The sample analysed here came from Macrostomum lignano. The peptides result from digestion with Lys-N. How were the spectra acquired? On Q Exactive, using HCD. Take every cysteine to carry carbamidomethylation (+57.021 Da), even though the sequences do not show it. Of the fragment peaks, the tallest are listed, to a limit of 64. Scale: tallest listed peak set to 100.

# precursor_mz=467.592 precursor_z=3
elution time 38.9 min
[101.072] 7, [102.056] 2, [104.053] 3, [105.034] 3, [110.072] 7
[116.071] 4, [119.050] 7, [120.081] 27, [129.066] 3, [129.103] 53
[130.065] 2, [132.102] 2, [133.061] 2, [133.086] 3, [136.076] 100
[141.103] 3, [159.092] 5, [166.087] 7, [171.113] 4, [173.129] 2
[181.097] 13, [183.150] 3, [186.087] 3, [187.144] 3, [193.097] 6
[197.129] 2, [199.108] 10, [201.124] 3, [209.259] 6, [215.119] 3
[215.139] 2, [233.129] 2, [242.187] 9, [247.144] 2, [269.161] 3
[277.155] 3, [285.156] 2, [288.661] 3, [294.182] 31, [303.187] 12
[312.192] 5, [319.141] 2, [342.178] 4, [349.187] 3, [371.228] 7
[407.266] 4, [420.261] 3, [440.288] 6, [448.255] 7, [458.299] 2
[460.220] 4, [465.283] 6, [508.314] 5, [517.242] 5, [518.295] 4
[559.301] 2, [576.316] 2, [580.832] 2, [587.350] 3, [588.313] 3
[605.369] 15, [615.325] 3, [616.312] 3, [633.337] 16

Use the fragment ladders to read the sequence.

Neutral precursor mass: 1399.754 Da, from m/z 467.592 at charge 3+.

y series | from C-terminus | start H2O + H+ (19.018):
y1 166.087: +147.069 = F
y2 294.182: +128.095 = K
y3 407.266: +113.084 = L/I
y4 508.314: +101.048 = T
y5 605.369: +97.055 = P
Going from the last y ion to the whole peptide (MH+): 795.39 = an unresolved gap

Take a proton (1.007) as the start and read the b series from the N-terminus:
b ion 349.187: +348.180 = an unresolved gap
b ion 448.255: +99.068 = V
b ion 576.316: +128.061 = Q
b ion 633.337: +57.021 = G

Across the two ladders, b 633.337 to the complement of y 605.369: 163.06 = Y

Together the steps give {348.180}VQGYPTLKF, with each open stretch written as its mass. L stands for leucine or isoleucine, which have the same mass.

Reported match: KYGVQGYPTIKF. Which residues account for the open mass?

KYG weighs 348.180, for the gap of 348.180.
Total: 1399.750 Da calculated, 1399.754 Da from the precursor.

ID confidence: 0.99
Peaks accounted for: 101.072 -> imm. Q, 120.081 -> imm. F, 136.076 -> imm. Y, 166.087 -> y1, 171.113 -> internal PT-CO, 181.097 -> internal PT-H2O, 186.087 -> internal QG, 187.144 -> internal TI-CO, 197.129 -> internal TI-H2O, 199.108 -> internal PT, 215.139 -> internal TI, 242.187 -> internal IK, 277.155 -> y2-NH3, 285.156 -> internal GVQ, 288.661 -> b5++, 294.182 -> y2, 303.187 -> y5++, 312.192 -> internal PTI, 342.178 -> internal GVQG, 349.187 -> b3, 407.266 -> y3, 420.261 -> a4, 440.288 -> internal PTIK, 448.255 -> b4, 508.314 -> y4, 576.316 -> b5, 605.369 -> y5, 615.325 -> b6-H2O, 616.312 -> b6-NH3, 633.337 -> b6